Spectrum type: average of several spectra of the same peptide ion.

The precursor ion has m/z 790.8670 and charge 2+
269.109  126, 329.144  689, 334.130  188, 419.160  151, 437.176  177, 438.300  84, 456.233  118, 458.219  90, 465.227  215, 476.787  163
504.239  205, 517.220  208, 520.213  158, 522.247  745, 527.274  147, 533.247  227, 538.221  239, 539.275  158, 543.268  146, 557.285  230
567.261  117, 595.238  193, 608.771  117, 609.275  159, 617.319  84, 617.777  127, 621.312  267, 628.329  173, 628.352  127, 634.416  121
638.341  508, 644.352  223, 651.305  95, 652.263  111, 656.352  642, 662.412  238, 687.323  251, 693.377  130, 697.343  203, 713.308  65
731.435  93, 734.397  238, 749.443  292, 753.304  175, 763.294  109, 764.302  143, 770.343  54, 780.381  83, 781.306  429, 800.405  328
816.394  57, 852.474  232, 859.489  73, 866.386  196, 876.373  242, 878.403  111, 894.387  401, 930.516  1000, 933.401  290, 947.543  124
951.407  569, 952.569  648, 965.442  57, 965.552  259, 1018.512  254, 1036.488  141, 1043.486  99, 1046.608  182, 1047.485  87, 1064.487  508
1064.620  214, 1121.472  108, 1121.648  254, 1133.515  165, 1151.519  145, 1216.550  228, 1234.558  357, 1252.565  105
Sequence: YSWTGGEIGLSTYF (firm, 99%)
Modified residues: none
Bond coverage: 10 of 13
Order taken from the database: Y1-W3, Y13-F14
Peak labels:
y2 329.144
b9 951.407
b10 1064.487
b7 781.306
b8 894.387
b12-H2O 1234.558
y7 800.405
b9-H2O 933.401
y6 687.323
b8-H2O 876.373
b4 538.221
int. LSTY 465.227
y4 517.220
a8 866.386
b5 595.238
b3 437.176
a7 753.304
b11-H2O 1133.515
b4-H2O 520.213
b3-H2O 419.160
b11 1151.519
a10 1036.488
b6 652.263
b7-H2O 763.294
b12 1252.565
y10 1043.486

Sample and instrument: Sample source (organism): Zea mays. Method used for fragmentation: CID.